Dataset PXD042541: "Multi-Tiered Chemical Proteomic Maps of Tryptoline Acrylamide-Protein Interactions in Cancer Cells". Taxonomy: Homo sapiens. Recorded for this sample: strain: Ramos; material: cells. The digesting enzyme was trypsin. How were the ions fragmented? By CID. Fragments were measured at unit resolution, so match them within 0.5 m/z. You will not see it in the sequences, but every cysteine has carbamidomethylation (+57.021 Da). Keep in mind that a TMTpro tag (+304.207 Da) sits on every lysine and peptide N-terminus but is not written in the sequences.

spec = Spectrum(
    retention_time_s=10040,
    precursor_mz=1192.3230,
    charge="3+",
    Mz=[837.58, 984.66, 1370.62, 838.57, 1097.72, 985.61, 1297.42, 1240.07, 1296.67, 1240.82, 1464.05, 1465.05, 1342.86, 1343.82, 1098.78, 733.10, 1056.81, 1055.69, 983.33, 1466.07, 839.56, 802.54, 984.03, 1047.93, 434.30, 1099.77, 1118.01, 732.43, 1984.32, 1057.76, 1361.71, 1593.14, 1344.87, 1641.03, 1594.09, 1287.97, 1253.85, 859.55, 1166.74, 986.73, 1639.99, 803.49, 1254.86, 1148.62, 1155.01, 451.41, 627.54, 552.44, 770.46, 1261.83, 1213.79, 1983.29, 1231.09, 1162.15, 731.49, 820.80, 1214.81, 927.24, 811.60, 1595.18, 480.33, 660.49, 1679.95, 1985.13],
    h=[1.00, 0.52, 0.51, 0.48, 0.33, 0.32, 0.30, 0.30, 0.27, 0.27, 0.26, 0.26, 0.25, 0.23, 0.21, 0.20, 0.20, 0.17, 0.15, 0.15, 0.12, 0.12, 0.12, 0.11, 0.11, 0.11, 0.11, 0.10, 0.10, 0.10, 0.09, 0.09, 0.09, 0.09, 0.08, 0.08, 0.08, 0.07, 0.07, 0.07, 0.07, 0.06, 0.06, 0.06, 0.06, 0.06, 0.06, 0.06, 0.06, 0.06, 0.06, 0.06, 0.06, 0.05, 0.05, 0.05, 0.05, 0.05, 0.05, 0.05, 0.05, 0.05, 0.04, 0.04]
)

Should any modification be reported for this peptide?
The answer is no.

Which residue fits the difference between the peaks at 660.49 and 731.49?
It works out to 71.00, which fits alanine (A) (residue mass 71.04).

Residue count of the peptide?
A total of 29 residues.

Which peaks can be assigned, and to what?
b1 434.30, y1 451.41, y2 552.44, y9++ 627.54, b3 660.49, b4 731.49, y11++ 732.43, b5 802.54, b5 M+1 803.49, b14-H2O++ 811.60, b14++ 820.80, y5 837.58, y5 M+1 838.57, b6 859.55, b17-H2O++ 983.33, y6 984.66, y6 M+1 985.61, b8 1055.69, b18++ 1056.81, y7 1097.72, y7 M+1 1098.78, b10 1213.79, b10 M+1 1214.81, b22++ 1240.07, y9 1253.85, y9 M+1 1254.86, b23++ 1296.67, b11 1342.86, b11 M+1 1343.82, y11 1464.05, y11 M+1 1465.05, y12 1593.14, y12 M+1 1594.09, b14 1639.99, b17 1983.29

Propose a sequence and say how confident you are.
EPEAAGPVGTEPTVETLEPLGVLFPSTTK (near certain)

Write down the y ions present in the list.
y1, y2, y5, y6, y7, y9, y11 and y12.

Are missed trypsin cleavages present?
Missed sites: 0.

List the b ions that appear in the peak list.
b1, b3, b4, b5, b6, b8, b10, b11, b14, b17, b18, b22 and b23.

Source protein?
DNA-directed RNA polymerase I subunit RPA34 (POLR1G, O15446), residues 223 to 251.